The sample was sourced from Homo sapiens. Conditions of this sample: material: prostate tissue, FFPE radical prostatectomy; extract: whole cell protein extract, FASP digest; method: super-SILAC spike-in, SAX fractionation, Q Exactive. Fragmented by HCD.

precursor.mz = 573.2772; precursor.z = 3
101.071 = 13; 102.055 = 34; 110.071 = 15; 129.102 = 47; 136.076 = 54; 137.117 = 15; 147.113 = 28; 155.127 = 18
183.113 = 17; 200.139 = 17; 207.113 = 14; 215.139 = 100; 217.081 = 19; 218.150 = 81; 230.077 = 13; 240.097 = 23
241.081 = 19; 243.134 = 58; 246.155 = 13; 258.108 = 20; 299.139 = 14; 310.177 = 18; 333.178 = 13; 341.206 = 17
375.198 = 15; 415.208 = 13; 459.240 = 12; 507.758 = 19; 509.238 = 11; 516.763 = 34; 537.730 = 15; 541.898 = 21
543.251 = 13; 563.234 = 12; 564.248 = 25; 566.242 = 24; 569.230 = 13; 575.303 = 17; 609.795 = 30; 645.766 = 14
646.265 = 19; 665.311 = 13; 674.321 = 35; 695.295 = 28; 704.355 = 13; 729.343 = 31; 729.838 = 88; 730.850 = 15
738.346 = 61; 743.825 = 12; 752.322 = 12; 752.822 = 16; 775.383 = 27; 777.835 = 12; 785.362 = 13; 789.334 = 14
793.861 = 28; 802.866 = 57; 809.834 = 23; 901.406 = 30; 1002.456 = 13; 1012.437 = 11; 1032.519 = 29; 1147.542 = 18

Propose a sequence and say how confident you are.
{"IEQEAN[Deamidated]EKAEEIDAK": "secure, 99%"}

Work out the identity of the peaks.
101.07 Imm-Q, 102.06 Imm-E, 129.10 y1-H2O, 147.11 y1, 200.14 y2-H2O, 215.14 a2, 218.15 y2, 240.10 internal-EQ-H2O, 243.13 b2, 258.11 internal-EQ, 333.18 y3, 507.76 y9-H2O++, 516.76 y9++, 575.30 y5, 609.80 y11++, 665.31 y12-H2O++, 674.32 y12++, 729.34 y13-H2O++, 729.84 y13-NH3++, 738.35 y13++, 775.38 y7, 793.86 y14-H2O++, 802.87 y14++, 1032.52 y9, 1147.54 y10